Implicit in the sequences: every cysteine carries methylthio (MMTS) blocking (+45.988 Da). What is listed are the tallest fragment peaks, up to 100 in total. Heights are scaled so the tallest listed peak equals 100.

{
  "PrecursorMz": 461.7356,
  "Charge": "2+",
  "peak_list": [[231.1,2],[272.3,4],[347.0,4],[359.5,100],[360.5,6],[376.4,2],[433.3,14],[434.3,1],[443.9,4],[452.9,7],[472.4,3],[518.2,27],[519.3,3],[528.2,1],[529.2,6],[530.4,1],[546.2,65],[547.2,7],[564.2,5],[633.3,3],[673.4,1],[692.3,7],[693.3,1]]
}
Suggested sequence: ETYGISPR, 99%
Formula: C40H63N11O14
Monoisotopic mass: 921.4556 Da
Precursor error: +1.1 ppm
Explained intensity: 87%
Neutral mass: 921.457 Da
Marked peaks: 231.1 (b2) | 272.3 (y2) | 347.0 (y6++) | 359.5 (y3) | 360.5 (y3 iso1) | 376.4 (b3-H2O) | 433.3 (b4-H2O) | 434.3 (b4-H2O iso1) | 452.9 (parent-H2O++) | 472.4 (y4) | 529.2 (y5) | 530.4 (y5 iso1) | 546.2 (b5-H2O) | 547.2 (b5-H2O iso1) | 564.2 (b5) | 633.3 (b6-H2O) | 692.3 (y6) | 693.3 (y6 iso1)

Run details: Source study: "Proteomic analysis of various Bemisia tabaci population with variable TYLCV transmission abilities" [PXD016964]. The sample was sourced from Bemisia tabaci. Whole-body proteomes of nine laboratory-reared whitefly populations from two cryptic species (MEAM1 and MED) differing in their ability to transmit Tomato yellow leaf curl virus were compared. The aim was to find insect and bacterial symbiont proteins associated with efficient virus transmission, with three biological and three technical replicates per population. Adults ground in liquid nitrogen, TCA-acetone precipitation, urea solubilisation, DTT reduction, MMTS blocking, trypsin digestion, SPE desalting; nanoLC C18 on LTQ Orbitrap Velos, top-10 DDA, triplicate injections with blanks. The enzyme used for digestion was trypsin. The mass spectrometer used for acquisition was LTQ Orbitrap Velos. Fragment m/z values are accurate only to about 0.5.